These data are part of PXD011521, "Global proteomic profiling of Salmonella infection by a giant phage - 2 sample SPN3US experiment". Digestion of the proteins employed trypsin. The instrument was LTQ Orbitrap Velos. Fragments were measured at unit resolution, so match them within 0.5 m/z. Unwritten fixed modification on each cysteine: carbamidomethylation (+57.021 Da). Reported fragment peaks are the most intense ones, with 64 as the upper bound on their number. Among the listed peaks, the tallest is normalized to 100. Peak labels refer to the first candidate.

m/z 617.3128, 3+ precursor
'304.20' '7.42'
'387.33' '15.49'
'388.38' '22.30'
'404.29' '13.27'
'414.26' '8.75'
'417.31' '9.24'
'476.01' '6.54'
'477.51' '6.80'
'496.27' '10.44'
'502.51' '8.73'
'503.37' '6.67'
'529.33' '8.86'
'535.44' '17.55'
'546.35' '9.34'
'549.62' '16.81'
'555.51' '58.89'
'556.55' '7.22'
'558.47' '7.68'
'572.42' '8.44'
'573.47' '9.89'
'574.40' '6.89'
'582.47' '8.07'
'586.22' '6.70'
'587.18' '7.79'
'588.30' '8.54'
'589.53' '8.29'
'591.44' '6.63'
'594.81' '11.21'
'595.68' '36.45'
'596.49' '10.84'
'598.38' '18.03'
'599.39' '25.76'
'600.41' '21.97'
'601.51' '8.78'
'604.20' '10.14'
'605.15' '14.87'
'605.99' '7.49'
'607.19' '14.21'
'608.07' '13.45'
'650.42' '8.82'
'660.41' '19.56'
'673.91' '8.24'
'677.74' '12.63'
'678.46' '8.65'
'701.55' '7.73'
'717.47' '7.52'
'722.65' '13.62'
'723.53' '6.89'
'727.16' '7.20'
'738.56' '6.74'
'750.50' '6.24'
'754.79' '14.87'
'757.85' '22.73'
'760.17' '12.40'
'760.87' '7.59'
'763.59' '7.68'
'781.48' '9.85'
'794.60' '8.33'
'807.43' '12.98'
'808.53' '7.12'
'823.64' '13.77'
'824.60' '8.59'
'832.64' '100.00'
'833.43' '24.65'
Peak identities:
304.20: y2 +ER
417.31: y3 +L
546.35: y4 +E
660.41: y5 +N
807.43: y6 +F
535.44: y8(2+) +DF
677.74: y11(2+) +EGV
832.64: y14(2+) +PLV
496.27: b5
781.48: b8 +EGV
595.68: b11(2+) +DFF
717.47: b13(2+) +NE
808.53: y6 13C
Ranked matches:
1) SVPLVEGVDFFNELER (almost certain, 99%)
Modified residues: none; Theoretical neutral mass: 1848.9258 Da; Error: -5.0 ppm; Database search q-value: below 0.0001; Measured neutral mass: 1848.917 Da